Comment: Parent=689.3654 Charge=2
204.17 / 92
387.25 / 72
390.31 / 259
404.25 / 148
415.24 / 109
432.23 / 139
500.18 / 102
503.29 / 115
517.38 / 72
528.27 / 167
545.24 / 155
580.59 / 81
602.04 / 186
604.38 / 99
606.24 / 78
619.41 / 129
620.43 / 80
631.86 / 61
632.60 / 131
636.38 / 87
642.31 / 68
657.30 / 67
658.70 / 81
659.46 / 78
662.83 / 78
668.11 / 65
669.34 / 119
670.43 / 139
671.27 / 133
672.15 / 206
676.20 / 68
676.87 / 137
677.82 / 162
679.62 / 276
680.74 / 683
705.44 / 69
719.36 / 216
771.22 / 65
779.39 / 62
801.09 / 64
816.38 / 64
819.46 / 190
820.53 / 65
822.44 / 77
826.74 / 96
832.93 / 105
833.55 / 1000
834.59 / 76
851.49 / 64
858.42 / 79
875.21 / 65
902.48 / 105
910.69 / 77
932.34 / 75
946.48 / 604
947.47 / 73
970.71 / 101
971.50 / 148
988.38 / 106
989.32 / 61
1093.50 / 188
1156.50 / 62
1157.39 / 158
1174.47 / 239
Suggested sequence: LGNFINSELWGK, probability 99%
Formula: C64H96N16O18
Theoretical neutral mass: 1376.7089 Da
Precursor error: +5.4 ppm
Order taken from the database: L1-G2, S7-E8, G11-K12
Peak annotations:
204.17 y2+
390.31 y3+
503.29 y4+
719.36 y6+
833.55 y7+
946.48 y8+
1093.50 y9+
604.38 y10++
432.23 b4+
545.24 b5+
988.38 b9+
1174.47 b10+
816.38 y7-NH3+
415.24 b4-NH3+
528.27 b5-NH3+
642.31 b6-NH3+
858.42 b8-NH3+
971.50 b9-NH3+
1156.50 b10-H2O+
404.25 a4+
517.38 a5+
680.74 p-H2O++
834.59 y7+ isotope
947.47 y8+ isotope
989.32 b9+ isotope

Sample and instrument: Species listed for the study: Bathymodiolus thermophilus and Bathymodiolus azoricus. Sample conditions: material: gill tissue. Digestion enzyme: trypsin. Fragment m/z values are accurate only to about 0.5.